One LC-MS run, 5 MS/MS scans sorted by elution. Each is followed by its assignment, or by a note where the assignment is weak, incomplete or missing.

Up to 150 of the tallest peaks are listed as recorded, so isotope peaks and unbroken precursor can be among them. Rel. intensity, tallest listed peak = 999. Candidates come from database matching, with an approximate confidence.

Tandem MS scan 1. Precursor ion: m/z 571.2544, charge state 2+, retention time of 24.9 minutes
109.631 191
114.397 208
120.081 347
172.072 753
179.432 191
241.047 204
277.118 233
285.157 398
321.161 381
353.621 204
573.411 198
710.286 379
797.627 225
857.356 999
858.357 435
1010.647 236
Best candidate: NGIFEEMC[+71.0371]K [75%]
Marked peaks: 120.081 (imm. F), 172.072 (b2), 277.118 (FE internal), 285.157 (b3), 321.161 (y2), 710.286 (y5), 857.356 (y6), 858.357 (y6 M+1)

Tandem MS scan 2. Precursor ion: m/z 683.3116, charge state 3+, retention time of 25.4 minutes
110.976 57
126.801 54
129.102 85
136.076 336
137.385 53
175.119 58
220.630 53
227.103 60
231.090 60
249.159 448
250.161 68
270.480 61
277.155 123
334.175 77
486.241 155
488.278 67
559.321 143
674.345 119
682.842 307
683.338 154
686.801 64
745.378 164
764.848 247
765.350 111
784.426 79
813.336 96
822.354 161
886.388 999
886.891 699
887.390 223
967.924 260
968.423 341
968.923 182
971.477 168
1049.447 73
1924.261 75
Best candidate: IYGADGVDYTPEADAEIAR, carrying a sodium ion in place of a proton (+21.982 Da) at an undetermined site [90%]
Marked peaks: 136.076 (imm. Y), 175.119 (y1), 227.103 (PE internal), 249.159 (a2), 250.161 (a2 M+1), 277.155 (b2), 334.175 (b3), 486.241 (y9++), 488.278 (y4), 559.321 (y5), 674.345 (y6), 686.801 (y12++), 745.378 (y7), 764.848 (y14++), 765.350 (y14++ M+1), 813.336 (b8), 822.354 (y15++), 886.388 (y17++), 886.891 (y17++ M+1), 887.390 (y17++ M+2), 967.924 (y18++), 968.423 (y18++ M+1), 968.923 (y18++ M+2), 971.477 (y9)

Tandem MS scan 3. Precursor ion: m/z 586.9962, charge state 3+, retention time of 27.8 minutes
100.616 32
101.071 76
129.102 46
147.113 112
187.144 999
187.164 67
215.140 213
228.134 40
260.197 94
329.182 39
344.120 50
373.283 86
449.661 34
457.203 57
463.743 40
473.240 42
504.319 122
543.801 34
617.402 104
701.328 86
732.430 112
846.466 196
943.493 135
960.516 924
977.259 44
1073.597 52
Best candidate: QISKRVMGMGEPALLK as its M+1 isotope [40%]
Marked peaks: 101.071 (a1), 129.102 (y1-H2O), 147.113 (y1), 187.144 (y3++), 260.197 (y2), 329.182 (b3), 373.283 (y3)

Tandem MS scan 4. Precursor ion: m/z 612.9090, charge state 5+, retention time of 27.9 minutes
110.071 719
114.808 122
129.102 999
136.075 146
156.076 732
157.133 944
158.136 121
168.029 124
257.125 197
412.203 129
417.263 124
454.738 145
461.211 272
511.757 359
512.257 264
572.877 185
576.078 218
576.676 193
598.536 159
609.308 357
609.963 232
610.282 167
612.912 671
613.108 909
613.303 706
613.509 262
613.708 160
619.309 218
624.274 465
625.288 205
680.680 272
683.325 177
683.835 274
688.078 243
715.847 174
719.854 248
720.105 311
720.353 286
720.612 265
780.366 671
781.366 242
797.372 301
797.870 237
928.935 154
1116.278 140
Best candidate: AIKELDEAHILPHGGDQVN[+0.9840]NKGVYGFTH [50%]; or AIKELDEAHILPHGGDQVNN[+0.9840]KGVYGFTH [25%]; or AIKELDEAHILPHGGDQ[+0.9840]VNNKGVYGFTH [10%]
The fragments leave the site open.
Marked peaks under the best match: 110.071 (imm. H), 136.075 (imm. Y), 156.076 (y1), 157.133 (a2), 158.136 (a2 M+1), 257.125 (y2), 454.738 (y8++), 461.211 (y4), 511.757 (y9++), 512.257 (y9++ M+1), 609.308 (parent-H2O^5), 609.963 (y17+++), 610.282 (y11-NH3++), 612.912 (parent^5), 613.108 (parent^5 M+1), 613.303 (parent^5 M+2), 613.509 (parent^5 M+3), 624.274 (y5), 780.366 (y7), 781.366 (y7 M+1), 797.372 (y15++), 797.870 (y15++ M+1)

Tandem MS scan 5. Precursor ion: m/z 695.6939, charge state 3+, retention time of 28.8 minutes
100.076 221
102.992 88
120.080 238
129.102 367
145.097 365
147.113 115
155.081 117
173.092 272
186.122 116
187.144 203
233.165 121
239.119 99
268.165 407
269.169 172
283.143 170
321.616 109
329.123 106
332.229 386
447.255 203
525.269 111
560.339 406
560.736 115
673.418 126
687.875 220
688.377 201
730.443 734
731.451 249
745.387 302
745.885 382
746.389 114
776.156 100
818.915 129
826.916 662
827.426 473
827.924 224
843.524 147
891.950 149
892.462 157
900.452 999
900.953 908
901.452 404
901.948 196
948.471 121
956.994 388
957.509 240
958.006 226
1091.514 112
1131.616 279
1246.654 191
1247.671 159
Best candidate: ATLFYDKDC[+71.0371]NLGLLDGKK [75%]
Marked peaks: 120.080 (imm. F), 129.102 (y1-H2O), 145.097 (a2), 147.113 (y1), 155.081 (b2-H2O), 173.092 (b2), 186.122 (GK internal), 268.165 (b3-H2O), 269.169 (b3-H2O M+1), 332.229 (y3), 447.255 (y4), 525.269 (TLFY internal), 560.339 (y5), 673.418 (y6), 687.875 (y12++), 688.377 (y12++ M+1), 730.443 (y7), 731.451 (y7 M+1), 745.387 (y13++), 745.885 (y13++ M+1), 746.389 (y13++ M+2), 826.916 (y14++), 843.524 (y8), 900.452 (y15++), 900.953 (y15++ M+1), 901.452 (y15++ M+2), 901.948 (y15++ M+3), 948.471 (y16-NH3++), 956.994 (y16++), 1131.616 (y10), 1246.654 (y11)

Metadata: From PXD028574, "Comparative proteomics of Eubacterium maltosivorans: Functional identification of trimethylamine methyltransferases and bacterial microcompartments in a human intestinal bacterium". Sample origin: Eubacterium maltosivorans. Recorded for this sample: material: cells; medium: basal medium with 2.5 g/L peptone and 2.5 g/L yeast extract; treatment: choline; dose: 20 mM; time: late exponential phase. Digestion was done with trypsin. Acquired on Orbitrap Exploris 480 with HCD.